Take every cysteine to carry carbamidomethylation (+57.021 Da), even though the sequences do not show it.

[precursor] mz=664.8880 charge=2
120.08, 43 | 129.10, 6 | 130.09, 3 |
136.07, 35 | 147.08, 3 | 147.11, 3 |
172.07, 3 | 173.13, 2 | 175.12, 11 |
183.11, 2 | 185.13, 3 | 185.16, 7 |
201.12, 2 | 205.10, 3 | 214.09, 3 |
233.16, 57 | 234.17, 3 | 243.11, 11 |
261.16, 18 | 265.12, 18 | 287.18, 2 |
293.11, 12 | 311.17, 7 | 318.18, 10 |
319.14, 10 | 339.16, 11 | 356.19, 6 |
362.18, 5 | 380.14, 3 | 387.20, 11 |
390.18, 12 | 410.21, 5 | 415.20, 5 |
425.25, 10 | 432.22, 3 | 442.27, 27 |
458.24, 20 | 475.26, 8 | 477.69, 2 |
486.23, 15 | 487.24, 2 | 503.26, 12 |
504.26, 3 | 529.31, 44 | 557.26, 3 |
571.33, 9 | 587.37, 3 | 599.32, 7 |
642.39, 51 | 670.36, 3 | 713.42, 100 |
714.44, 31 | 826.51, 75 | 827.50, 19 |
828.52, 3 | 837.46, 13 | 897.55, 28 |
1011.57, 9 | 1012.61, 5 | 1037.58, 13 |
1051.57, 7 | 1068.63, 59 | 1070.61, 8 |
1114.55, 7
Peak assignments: immonium F (120.08) | internal GN (172.07) | internal LS-CO (173.13) | y1 (175.12) | internal LS-H2O (183.11) | internal AL (185.13) | internal LS (201.12) | internal FG (205.10) | a2 (233.16) | a2 M+1 (234.17) | internal GNA (243.11) | b2 (261.16) | b3 (318.18) | internal FGN (319.14) | internal GNAL (356.19) | internal FGNA (390.18) | b4-NH3 (415.20) | y4-NH3 (425.25) | b4 (432.22) | y4 (442.27) | a5 (475.26) | b5-NH3 (486.23) | b5 (503.26) | y5 (529.31) | b6-NH3 (599.32) | y6 (642.39) | b7-NH3 (670.36) | y7 (713.42) | y8 (826.51) | y9 (897.55)
Possible sequences:
* LFGNALALSPGLR: almost certain
Molecular formula: C61H101N17O16 | Calculated mass: 1327.7612 Da | Share of listed intensity explained: 63% | Bond coverage: 9 of 12 | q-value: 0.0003 | From protein: Uncharacterized oxidoreductase YcsN (ycsN, P42972) | Residues whose order the peaks leave open: L1-F2, P10-L12

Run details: The sample under study is from Bacillus subtilis. Sample conditions: strain: NCIB3610. The sample was digested using trypsin. The spectra were recorded on Q Exactive.